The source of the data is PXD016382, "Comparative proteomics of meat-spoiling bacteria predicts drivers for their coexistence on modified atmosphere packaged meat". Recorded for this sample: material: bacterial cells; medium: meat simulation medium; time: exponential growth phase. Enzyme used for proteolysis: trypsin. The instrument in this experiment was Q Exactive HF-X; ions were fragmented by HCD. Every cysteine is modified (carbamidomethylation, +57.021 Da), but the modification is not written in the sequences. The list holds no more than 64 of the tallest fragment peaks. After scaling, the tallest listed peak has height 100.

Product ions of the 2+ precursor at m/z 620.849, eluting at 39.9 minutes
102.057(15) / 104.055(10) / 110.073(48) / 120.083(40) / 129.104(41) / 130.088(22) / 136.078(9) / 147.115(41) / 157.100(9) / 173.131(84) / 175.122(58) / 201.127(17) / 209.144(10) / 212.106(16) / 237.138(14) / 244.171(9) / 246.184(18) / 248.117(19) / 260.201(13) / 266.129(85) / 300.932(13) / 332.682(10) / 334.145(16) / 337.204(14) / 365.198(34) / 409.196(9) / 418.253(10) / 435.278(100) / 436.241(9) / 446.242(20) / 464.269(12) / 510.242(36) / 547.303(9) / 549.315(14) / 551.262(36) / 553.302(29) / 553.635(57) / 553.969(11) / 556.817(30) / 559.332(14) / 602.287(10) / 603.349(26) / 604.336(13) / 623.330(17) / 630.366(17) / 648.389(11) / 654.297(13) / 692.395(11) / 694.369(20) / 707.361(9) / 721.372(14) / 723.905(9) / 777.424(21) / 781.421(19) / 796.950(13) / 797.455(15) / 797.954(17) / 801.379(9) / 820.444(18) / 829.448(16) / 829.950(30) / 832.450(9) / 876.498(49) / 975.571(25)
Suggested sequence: GAHVVEVGTMIK [0.99]
Modified residues: none | Monoisotopic mass: 1239.6645 Da | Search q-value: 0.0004 | Observed mass: 1239.683 Da | Residues the ladder does not order: G1-A2, G8-M10
What each peak is:
102.057(15) "imm E" / 104.055(10) "imm M" / 110.073(48) "imm H" / 120.083(40) "n/a" / 129.104(41) "y1-H2O" / 130.088(22) "y1-NH3" / 136.078(9) "n/a" / 147.115(41) "y1" / 157.100(9) "n/a" / 173.131(84) "n/a" / 175.122(58) "n/a" / 201.127(17) "n/a" / 209.144(10) "n/a" / 212.106(16) "n/a" / 237.138(14) "n/a" / 244.171(9) "n/a" / 246.184(18) "n/a" / 248.117(19) "b3-H2O" / 260.201(13) "y2" / 266.129(85) "b3" / 300.932(13) "n/a" / 332.682(10) "n/a" / 334.145(16) "n/a" / 337.204(14) "a4" / 365.198(34) "b4" / 409.196(9) "n/a" / 418.253(10) "n/a" / 435.278(100) "n/a" / 436.241(9) "n/a" / 446.242(20) "n/a" / 464.269(12) "b5" / 510.242(36) "n/a" / 547.303(9) "n/a" / 549.315(14) "y5" / 551.262(36) "n/a" / 553.302(29) "n/a" / 553.635(57) "n/a" / 553.969(11) "n/a" / 556.817(30) "y10++" / 559.332(14) "n/a" / 602.287(10) "n/a" / 603.349(26) "n/a" / 604.336(13) "n/a" / 623.330(17) "n/a" / 630.366(17) "n/a" / 648.389(11) "y6" / 654.297(13) "n/a" / 692.395(11) "n/a" / 694.369(20) "n/a" / 707.361(9) "n/a" / 721.372(14) "n/a" / 723.905(9) "n/a" / 777.424(21) "y7" / 781.421(19) "n/a" / 796.950(13) "n/a" / 797.455(15) "n/a" / 797.954(17) "n/a" / 801.379(9) "n/a" / 820.444(18) "n/a" / 829.448(16) "n/a" / 829.950(30) "n/a" / 832.450(9) "b9-H2O" / 876.498(49) "y8" / 975.571(25) "y9"